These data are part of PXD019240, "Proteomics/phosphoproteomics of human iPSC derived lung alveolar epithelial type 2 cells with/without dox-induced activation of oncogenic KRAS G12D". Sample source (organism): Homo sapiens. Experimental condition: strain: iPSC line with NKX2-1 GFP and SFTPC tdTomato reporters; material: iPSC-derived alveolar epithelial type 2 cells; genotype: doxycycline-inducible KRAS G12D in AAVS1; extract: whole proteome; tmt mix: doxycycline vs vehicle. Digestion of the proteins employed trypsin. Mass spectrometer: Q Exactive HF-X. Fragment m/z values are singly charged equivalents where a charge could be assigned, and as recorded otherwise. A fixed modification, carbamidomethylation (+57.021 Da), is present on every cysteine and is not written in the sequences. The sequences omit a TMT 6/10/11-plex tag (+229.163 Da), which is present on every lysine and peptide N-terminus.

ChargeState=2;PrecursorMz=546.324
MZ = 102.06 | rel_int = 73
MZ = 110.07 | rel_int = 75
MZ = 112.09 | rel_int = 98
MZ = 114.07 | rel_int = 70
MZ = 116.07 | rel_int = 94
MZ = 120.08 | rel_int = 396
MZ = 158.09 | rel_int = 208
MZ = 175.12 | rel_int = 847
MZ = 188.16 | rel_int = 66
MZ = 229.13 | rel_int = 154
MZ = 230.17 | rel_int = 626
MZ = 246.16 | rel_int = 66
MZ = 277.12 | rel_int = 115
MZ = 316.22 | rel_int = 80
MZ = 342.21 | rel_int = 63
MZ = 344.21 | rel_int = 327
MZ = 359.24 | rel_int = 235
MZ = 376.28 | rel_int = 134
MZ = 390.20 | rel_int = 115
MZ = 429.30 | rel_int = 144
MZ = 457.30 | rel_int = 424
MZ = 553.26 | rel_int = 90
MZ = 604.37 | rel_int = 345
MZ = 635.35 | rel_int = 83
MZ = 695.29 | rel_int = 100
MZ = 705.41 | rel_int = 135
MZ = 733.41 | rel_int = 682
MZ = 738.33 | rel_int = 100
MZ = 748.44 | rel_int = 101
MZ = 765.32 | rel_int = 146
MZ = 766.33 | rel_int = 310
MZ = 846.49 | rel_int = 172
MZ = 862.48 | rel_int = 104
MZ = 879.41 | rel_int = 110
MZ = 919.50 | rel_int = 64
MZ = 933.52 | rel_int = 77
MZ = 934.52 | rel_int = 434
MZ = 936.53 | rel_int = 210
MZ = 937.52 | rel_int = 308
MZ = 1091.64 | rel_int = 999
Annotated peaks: [(102.06, "imm. E"), (112.09, "imm. R-NH3"), (120.08, "imm. F"), (158.09, "y1-NH3"), (175.12, "y1"), (229.13, "y2-NH3"), (230.17, "intact tag"), (246.16, "y2"), (277.12, "internal FE"), (316.22, "a1"), (342.21, "y3-NH3"), (344.21, "b1"), (359.24, "y3"), (390.20, "internal LFE"), (429.30, "a2"), (457.30, "b2"), (604.37, "b3"), (635.35, "y5"), (705.41, "a4"), (733.41, "b4"), (748.44, "y6"), (846.49, "b5"), (1091.64, "p")]
Proposed peptides:
- NLFELAR (80%)
- something else (20%)
Neutral mass: 1090.633 Da